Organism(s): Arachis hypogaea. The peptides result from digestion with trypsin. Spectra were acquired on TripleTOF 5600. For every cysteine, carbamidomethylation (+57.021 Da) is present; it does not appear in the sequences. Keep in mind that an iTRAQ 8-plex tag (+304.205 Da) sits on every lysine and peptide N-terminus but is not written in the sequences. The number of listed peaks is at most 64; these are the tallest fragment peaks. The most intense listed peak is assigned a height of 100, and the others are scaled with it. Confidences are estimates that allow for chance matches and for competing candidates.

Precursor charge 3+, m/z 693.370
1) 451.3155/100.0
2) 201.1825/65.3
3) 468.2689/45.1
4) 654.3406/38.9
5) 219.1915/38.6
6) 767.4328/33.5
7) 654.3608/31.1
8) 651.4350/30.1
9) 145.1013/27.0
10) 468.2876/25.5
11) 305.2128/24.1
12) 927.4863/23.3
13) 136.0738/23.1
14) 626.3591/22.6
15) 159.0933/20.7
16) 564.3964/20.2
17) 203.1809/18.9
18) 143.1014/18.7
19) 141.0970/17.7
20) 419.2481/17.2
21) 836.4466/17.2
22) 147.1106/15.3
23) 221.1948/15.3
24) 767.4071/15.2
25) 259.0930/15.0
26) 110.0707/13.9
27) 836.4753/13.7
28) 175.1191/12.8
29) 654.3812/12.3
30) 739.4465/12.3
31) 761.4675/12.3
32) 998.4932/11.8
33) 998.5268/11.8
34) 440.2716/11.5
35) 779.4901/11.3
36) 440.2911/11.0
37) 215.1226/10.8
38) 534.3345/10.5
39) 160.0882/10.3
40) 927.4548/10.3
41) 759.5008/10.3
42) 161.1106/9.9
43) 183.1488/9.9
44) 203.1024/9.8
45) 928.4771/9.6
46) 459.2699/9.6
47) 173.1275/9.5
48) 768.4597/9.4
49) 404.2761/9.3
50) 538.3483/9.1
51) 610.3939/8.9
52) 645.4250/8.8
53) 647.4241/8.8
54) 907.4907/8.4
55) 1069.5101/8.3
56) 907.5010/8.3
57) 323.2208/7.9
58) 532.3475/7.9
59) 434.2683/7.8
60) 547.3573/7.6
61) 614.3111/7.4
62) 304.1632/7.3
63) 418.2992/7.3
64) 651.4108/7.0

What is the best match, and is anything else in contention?
YWLCAATEQSIK - 0.99

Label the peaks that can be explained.
  136.0738 immonium Y
  159.0933 immonium W
  305.2128 tag ion
  440.2716 a1+
  451.3155 y1+
  468.2689 b1+
  564.3964 y2+
  626.3591 a2+
  651.4350 y3+
  654.3608 b2+
  739.4465 a3+
  761.4675 y4-H2O+
  767.4328 b3+
  779.4901 y4+
  927.4548 b4+
  998.4932 b5+

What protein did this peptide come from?
Uncharacterized protein (Ahy_B05g075272, A0A444Z0X7), residues 247 to 258.

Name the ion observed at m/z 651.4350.
You are looking at y3+ at m/z 651.4350, which corresponds to the last 3 residues (SIK), charge 1+.

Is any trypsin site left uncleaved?
Zero missed sites.